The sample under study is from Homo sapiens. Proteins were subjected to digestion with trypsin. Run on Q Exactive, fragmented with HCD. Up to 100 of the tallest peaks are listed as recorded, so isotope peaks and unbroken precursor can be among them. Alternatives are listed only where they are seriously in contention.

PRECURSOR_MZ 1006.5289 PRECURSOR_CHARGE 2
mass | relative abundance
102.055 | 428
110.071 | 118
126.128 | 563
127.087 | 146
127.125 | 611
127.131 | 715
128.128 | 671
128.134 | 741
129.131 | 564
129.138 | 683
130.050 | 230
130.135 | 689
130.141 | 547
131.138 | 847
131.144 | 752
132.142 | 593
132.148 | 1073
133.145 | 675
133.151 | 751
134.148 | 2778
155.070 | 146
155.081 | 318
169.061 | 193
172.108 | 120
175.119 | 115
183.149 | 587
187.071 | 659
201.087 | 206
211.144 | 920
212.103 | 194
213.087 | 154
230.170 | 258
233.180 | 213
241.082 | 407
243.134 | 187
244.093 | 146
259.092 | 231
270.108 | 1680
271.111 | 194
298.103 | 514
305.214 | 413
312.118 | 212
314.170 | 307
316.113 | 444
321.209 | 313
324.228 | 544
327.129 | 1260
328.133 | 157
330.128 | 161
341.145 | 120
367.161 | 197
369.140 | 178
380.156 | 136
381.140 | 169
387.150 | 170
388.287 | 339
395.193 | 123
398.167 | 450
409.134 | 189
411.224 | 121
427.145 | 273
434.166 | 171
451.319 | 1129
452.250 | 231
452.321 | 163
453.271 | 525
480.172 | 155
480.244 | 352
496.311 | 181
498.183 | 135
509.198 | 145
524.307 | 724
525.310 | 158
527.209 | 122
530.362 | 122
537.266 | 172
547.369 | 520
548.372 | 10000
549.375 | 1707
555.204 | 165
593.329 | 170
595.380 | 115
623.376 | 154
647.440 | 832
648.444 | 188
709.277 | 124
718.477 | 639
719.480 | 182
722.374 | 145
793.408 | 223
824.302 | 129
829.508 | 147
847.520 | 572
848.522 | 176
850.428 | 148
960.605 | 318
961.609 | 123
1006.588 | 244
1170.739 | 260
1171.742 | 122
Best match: EGEEAGPGDPLLEAVPK[+304.2071]
Assignment confidence: 98%
Molecular formula: C82[13C]7H143N19[15N]2O31
Cleavages seen: 9 of 16
Protein: Hsp90 co-chaperone Cdc37 (CDC37, Q16543)
Position in protein: 353-369
Species: Homo sapiens
Neutral mass: 2011.043 Da
Peak labels: 451.319 = y1+, 548.372 = y2+, 647.440 = y3+, 718.477 = y4+, 847.520 = y5+, 960.605 = y6+, 1170.739 = y8+, 187.071 = b2+, 316.113 = b3+, 530.362 = y2-H2O+, 829.508 = y5-H2O+, 169.061 = b2-H2O+, 298.103 = b3-H2O+, 427.145 = b4-H2O+, 498.183 = b5-H2O+, 555.204 = b6-H2O+, 709.277 = b8-H2O+, 824.302 = b9-H2O+, 102.055 = a1+, 127.087 = int. GP-CO, 155.081 = int. GP, 183.149 = int. PL-CO, 201.087 = int. EA, 211.144 = int. PL, 212.103 = int. GPG, 213.087 = int. DP, 241.082 = int. EE-H2O, 243.134 = int. LE, 259.092 = int. EE, 270.108 = int. PGD, 312.118 = int. EEA-H2O, 314.170 = int. LEA, 324.228 = int. PLL, 327.129 = int. GPGD, 330.128 = int. EEA, 367.161 = int. PGDP, 387.150 = int. GEEA, 453.271 = int. PLLE, 480.244 = int. PGDPL, 524.307 = int. PLLEA, 593.329 = int. PGDPLL, 623.376 = int. PLLEAV, 305.214 = tag ion, 126.128 = tag reporter, 127.125 = tag reporter, 127.131 = tag reporter, 128.128 = tag reporter, 128.134 = tag reporter, 129.131 = tag reporter, 129.138 = tag reporter, 130.135 = tag reporter, 130.141 = tag reporter, 131.138 = tag reporter, 131.144 = tag reporter, 132.142 = tag reporter, 132.148 = tag reporter, 133.145 = tag reporter, 133.151 = tag reporter, 134.148 = tag reporter, 271.111 = int. PGD isotope, 328.133 = int. GPGD isotope, 452.321 = y1+ isotope, 525.310 = int. PLLEA isotope, 549.375 = y2+ isotope, 648.444 = y3+ isotope, 719.480 = y4+ isotope, 848.522 = y5+ isotope, 961.609 = y6+ isotope, 1171.742 = y8+ isotope